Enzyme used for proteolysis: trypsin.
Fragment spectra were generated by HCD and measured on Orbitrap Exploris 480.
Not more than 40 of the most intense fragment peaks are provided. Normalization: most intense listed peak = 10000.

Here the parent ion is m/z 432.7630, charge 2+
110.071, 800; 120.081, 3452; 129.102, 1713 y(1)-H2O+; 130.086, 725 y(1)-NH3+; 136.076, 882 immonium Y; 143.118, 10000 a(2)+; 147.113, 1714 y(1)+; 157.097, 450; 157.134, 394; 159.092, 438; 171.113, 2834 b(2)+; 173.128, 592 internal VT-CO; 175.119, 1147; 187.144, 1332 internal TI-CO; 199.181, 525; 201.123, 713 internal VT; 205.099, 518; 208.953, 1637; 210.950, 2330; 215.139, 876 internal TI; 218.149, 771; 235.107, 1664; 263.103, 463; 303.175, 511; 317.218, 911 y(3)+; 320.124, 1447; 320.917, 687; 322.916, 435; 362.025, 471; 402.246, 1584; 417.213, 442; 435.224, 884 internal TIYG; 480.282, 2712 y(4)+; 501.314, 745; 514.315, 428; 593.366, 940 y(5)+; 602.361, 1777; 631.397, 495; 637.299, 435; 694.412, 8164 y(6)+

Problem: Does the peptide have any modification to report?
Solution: No reportable modification.

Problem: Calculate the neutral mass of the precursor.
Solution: Computed: 863.511 Da. Method: (m/z − 1.00728) × 2.

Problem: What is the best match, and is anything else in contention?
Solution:
1. AVTIYGIK, probability 0.99

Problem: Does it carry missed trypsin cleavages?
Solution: Missed sites: 0.

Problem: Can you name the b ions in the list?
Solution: b2.

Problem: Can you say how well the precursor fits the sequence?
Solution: The error is -0.2 ppm, given a calculated m/z of 432.7631.